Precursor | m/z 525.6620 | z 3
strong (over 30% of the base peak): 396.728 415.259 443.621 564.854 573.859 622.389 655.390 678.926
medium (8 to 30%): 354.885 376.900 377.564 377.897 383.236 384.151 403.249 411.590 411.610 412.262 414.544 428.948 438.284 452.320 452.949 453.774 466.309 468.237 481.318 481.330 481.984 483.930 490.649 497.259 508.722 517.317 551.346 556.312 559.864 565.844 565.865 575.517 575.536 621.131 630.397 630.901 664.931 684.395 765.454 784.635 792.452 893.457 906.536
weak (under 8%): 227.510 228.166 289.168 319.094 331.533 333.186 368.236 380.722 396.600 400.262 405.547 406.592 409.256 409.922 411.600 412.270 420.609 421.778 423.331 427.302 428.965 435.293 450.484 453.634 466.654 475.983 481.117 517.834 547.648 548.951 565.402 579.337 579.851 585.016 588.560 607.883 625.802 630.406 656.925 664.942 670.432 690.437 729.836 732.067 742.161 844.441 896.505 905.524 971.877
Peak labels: b6 (556.312), b7 (655.390), b8 (792.452), b8++ (396.728), b9 (905.524), b10++ (517.317), b11++ (573.859), b12++ (622.389), b13++ (678.926), y11-NH3++ (565.844), b11-H2O++ (564.854), internal-IKLP (452.320)
Best match: TGLRAGVHIKLPLLS - firm, 99%
Elemental formula: C72H127N21O18; Monoisotopic mass: 1573.9668 Da; Intensity explained: 33%; Bond coverage: 8 of 14; Source protein: Creatine kinase U-type, mitochondrial (Ckmt1, P30275); Taxon: Mus musculus; Neutral mass: 1573.964 Da

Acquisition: organism=Mus musculus. The sample: material: cerebellum; extract: endogenous peptide extract. Protease: none. Note that the instrument was timsTOF HT.